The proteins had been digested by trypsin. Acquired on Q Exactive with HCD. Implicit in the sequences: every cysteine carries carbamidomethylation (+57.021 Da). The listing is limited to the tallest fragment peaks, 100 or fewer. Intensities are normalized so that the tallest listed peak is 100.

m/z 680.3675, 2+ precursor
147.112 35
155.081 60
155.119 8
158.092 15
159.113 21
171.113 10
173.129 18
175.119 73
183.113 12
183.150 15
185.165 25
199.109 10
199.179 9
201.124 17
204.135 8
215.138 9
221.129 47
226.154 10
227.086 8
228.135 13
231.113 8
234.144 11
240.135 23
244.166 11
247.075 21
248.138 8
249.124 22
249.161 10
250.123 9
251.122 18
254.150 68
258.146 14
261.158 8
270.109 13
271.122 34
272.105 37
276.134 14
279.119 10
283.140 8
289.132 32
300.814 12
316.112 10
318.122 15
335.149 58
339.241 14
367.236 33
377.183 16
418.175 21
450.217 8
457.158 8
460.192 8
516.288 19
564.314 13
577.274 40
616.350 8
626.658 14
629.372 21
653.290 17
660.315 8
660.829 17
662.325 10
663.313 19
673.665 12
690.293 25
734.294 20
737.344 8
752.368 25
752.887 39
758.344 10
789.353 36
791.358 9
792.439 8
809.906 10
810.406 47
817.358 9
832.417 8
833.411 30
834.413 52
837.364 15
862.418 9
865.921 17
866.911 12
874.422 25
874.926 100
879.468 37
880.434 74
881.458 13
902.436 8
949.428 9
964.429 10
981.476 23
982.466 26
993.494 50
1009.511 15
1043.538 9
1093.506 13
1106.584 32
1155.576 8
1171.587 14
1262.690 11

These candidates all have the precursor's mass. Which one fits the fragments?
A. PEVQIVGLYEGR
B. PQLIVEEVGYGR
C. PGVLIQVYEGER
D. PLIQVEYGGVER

C
Matched b and y ions by option: 2 for A, 2 for B, 9 for C and 2 for D.

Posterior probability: 99%
Explained peaks:
175.12	y1
653.29	y5
752.37	y6
993.49	y8
1106.58	y9
1262.69	y11
155.08	b2
254.15	b3
367.24	b4
158.09	y1-NH3
862.42	y7-H2O
226.15	a3
339.24	a4